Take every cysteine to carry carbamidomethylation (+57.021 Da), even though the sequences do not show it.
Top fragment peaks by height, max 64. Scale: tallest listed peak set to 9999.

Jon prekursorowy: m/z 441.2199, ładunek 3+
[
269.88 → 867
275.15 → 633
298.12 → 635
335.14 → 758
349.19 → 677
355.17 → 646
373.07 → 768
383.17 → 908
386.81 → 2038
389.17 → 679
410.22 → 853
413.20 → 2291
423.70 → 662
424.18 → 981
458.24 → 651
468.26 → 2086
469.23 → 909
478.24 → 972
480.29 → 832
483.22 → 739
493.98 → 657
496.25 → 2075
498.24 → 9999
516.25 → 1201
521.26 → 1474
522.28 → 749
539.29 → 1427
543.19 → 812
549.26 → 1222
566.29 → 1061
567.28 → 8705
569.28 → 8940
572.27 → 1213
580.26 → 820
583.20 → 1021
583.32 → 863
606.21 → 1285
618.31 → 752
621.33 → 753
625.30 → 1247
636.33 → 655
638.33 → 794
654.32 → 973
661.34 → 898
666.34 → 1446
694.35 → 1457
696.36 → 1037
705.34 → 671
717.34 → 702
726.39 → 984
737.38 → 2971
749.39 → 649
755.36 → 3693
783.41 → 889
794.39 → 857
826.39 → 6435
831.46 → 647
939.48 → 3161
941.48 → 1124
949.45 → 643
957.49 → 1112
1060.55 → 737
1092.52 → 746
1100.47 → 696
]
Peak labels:
ion	m/z
a4	355.17
b4	383.17
y3-NH3	424.18
b5-H2O	478.24
b5	496.25
y4	498.24
a6	539.29
b6	567.28
y5	569.28
y6	755.36
y7	826.39
y8	939.48
Plausible peptides:
1. STGHLAWAGYMK (confidence 0.90)
Modifications: none | Mass error: +7.1 ppm | Share of listed intensity explained: 48% | Bonds covered: 5 of 11 | Measured neutral mass: 1320.638 Da

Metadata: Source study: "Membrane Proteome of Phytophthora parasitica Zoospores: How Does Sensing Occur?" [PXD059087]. The sample comes from Phytophthora nicotianae. Sample details: material: zoospore cell body membrane fraction; time: zoospore stage; medium: V8 liquid medium, then 2% water agar for 7 days, zoospores released in water; extract: membrane-enriched (Mem-PER), SDS-PAGE gel band in-gel tryptic digest. Proteins were subjected to digestion with trypsin. MS/MS acquired on timsTOF Pro.